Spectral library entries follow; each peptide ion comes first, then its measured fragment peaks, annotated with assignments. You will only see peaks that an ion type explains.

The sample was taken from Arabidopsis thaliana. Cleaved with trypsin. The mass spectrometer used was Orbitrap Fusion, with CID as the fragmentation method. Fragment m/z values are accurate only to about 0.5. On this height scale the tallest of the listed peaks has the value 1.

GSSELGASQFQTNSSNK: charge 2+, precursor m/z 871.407
1268.79:1.00 y12 / 925.46:0.92 y8 / 650.36:0.88 y6 / 862.45:0.86 p-H2O++ / 602.31:0.63 b7 / 1092.49:0.47 b11
682.48:0.44 y13-H2O++ / 435.18:0.43 y4 / 1290.61:0.42 b13-NH3 / 1211.59:0.39 y11 / 817.45:0.38 b9 / 1481.67:0.36 b15
799.65:0.33 y15++ / 790.51:0.32 y15-H2O++ / 1140.52:0.32 y10 / 584.22:0.31 b7-H2O
Match confidence: 0.99

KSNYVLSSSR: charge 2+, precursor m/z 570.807
1012.63:1.00 y9 / 561.80:0.78 p-H2O++ / 549.30:0.76 y5 / 925.53:0.37 y8 / 436.07:0.36 y4 / 648.33:0.24 y6
811.31:0.17 y7 / 705.39:0.12 b6 / 687.35:0.11 b6-H2O / 592.47:0.08 b5 / 476.19:0.08 b4-NH3
Match confidence: 0.99

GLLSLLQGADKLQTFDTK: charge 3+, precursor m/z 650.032
612.60:1.00 y11++ / 732.99:0.89 y13++ / 739.36:0.75 y6 / 611.34:0.70 y5 / 789.50:0.45 y14++ / 363.20:0.43 y3
Match confidence: 0.99